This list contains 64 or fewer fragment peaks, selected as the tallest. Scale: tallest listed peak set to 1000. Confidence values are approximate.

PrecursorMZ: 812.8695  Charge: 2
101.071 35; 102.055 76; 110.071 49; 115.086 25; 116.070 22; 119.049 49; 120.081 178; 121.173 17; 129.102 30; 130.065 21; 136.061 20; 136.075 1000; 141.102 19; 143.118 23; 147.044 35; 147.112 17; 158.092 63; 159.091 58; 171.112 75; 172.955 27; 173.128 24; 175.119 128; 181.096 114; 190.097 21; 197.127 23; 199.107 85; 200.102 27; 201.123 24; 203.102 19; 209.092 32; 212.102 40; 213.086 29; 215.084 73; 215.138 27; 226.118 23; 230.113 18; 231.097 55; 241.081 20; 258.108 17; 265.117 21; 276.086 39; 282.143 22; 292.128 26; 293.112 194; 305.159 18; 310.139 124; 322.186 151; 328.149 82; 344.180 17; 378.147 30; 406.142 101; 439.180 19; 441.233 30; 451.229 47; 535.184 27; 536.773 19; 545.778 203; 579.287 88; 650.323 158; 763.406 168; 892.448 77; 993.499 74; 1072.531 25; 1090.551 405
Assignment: C[Pyro-carbamidomethyl]VYEPTELAQEFR 70%; else none of these 30%
Neutral mass: 1623.724 Da
Fragment annotation: 175.119 = y1; 322.186 = y2; 451.229 = y3; 579.287 = y4; 650.323 = y5; 763.406 = y6; 892.448 = y7; 993.499 = y8; 1090.551 = y9; 545.778 = y9++; 406.142 = b3; 535.184 = b4; 158.092 = y1-NH3; 305.159 = y2-NH3; 1072.531 = y9-H2O; 536.773 = y9-H2O++; 215.084 = a2; 378.147 = a3; 171.112 = int PT-CO; 181.096 = int PT-H2O; 199.107 = int PT; 200.102 = int AQ; 203.102 = int TE-CO; 213.086 = int TE-H2O; 230.113 = int QE-CO; 231.097 = int TE; 258.108 = int QE; 265.117 = int YE-CO; 293.112 = int YE; 310.139 = int EPT-H2O; 328.149 = int EPT; 344.180 = int TEL; 441.233 = int PTEL; 101.071 = Q immonium; 102.055 = E immonium; 120.081 = F immonium; 136.075 = Y immonium

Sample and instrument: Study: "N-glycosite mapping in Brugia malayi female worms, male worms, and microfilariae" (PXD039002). Sample organism: Brugia malayi. Recorded for this sample: material: microfilariae; time: microfilariae; treatment: PNGase F deglycosylation in 18O water; extract: total tryptic peptides (no enrichment). Peptides were generated by digestion with trypsin. The mass spectrometer used was Q Exactive, with HCD as the fragmentation method.